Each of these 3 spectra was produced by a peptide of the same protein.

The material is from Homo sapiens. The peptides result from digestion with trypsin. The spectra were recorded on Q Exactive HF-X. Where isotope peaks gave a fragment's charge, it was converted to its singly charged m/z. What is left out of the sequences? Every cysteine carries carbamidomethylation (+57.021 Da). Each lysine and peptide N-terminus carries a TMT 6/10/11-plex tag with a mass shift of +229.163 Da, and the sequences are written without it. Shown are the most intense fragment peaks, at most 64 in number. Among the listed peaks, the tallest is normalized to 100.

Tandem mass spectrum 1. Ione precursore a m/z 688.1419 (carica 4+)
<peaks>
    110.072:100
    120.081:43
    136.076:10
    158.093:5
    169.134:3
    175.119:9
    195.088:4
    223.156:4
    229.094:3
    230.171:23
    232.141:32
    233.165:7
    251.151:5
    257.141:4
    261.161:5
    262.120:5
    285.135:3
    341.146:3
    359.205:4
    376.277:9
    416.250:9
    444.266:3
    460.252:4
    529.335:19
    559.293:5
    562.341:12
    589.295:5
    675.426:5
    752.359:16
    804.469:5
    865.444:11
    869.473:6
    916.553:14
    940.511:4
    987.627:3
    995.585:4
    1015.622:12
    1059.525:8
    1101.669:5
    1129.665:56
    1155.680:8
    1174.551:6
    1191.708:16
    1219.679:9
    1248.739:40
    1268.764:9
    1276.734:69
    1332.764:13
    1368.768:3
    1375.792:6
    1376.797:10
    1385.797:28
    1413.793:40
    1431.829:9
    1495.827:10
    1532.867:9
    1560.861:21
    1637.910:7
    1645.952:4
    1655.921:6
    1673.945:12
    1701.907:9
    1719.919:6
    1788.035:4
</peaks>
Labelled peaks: 376.277 y(1) +K; 562.341 y(3) +GE; 675.426 y(4) +L; 804.469 y(5) +E; 1219.679 b(6); 1332.764 b(7) +L; 1495.827 b(8) +Y; 1719.919 b(10) +HS; 1155.680 b(6)-CH4SO; 1268.764 b(7)-CH4SO; 1431.829 b(8)-CH4SO; 1655.921 b(10)-CH4SO; 1701.907 b(10)-H2O; 110.072 Imm-H; 136.076 Imm-Y; 230.171 intact tag
Candidate sequences:
  M[+15.9949]KQVEELYHSLLELGEK (99%)

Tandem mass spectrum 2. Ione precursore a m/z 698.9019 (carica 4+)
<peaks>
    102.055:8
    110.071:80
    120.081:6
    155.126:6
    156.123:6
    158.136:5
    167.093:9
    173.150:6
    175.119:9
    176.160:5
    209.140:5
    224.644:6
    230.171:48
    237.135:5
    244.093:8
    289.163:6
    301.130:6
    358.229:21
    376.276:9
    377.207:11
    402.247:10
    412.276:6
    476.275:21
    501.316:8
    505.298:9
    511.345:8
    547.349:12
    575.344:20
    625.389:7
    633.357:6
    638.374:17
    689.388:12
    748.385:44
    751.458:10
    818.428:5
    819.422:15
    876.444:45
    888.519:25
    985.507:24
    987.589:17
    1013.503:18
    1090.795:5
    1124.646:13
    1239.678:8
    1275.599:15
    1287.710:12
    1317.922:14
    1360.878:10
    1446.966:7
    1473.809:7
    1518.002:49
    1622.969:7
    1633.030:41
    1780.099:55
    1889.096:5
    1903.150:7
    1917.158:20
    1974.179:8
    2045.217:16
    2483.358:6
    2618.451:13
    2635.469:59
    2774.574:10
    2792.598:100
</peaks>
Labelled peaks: 376.276 y(1) +K; 1090.795 y(3) +KK; 1317.922 y(5) +NI; 1446.966 y(6) +E; 1518.002 y(7) +A; 1633.030 y(8) +D; 1780.099 y(9) +F; 1917.158 y(10) +H; 1974.179 y(11) +G; 987.589 y(11)²⁺; 2045.217 y(12) +A; 358.229 b(1) +Q; 505.298 b(2) +F; 633.357 b(3) +Q; 748.385 b(4) +D; 819.422 b(5) +A; 876.444 b(6) +G; 1013.503 b(7) +H; 1275.599 b(9) +FD; 985.507 a(7); 2792.598 parent; 244.093 internal QD; 102.055 Imm-E; 110.071 Imm-H; 120.081 Imm-F; 230.171 intact tag
Candidate sequences:
  QFQDAGHFDAENIKKK (99%)

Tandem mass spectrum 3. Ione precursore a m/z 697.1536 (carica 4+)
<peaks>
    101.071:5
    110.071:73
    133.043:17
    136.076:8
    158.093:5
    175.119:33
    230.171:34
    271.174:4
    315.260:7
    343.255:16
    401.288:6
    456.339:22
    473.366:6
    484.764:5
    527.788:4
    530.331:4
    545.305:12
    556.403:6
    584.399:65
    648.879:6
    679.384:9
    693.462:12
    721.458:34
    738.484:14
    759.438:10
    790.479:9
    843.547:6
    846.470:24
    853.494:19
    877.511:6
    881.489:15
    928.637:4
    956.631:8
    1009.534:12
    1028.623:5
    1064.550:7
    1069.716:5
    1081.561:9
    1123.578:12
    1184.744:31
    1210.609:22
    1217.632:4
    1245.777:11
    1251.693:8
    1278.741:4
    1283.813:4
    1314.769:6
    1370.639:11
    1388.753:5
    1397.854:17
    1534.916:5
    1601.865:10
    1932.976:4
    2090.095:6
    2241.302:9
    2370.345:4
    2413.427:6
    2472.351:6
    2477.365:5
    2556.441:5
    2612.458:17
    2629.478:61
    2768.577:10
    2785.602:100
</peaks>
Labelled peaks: 175.119 y(1) +R; 545.305 y(5); 1251.693 y(9); 1388.753 y(10) +H; 1601.865 y(12) +VN; 843.547 b(4); 956.631 b(5) +L; 1069.716 b(6) +I; 1184.744 b(7) +D; 1283.813 b(8) +V; 1397.854 b(9) +N; 1534.916 b(10) +H; 2241.302 b(14); 2370.345 b(15) +E; 158.093 y(1)-NH3; 928.637 a(5); 2785.602 parent; 101.071 Imm-Q; 110.071 Imm-H; 136.076 Imm-Y; 230.171 intact tag
Candidate sequences:
  AGQKLIDVNHYAKDEVAAR (99%)

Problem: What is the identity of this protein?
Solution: Spectrin alpha chain, non-erythrocytic 1 (SPTAN1, Q13813).